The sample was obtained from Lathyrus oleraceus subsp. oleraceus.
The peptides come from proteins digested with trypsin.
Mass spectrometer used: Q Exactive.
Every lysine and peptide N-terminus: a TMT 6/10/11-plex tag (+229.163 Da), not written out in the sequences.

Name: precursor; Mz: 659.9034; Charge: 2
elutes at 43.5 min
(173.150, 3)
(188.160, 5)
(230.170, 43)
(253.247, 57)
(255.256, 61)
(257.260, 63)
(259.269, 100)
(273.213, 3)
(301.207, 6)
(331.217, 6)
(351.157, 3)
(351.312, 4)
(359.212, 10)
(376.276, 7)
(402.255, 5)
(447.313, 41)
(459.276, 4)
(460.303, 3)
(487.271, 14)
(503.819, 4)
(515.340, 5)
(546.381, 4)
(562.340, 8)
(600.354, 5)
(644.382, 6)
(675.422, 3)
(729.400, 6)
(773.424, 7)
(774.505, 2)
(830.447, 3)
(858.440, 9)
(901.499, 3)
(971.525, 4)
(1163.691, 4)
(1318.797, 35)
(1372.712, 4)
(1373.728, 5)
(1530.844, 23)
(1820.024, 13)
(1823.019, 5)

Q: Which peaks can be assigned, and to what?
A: [(230.17, "intact tag"), (273.21, "a1"), (301.21, "b1"), (376.28, "y1"), (402.26, "b2"), (447.31, "y2"), (459.28, "y6^2"), (515.34, "b3"), (546.38, "y3"), (644.38, "b4"), (675.42, "y4"), (773.42, "b5"), (1318.80, "prec")]

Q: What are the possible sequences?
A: ATLEEVAK
Match confidence: firm
Alternatives: nothing close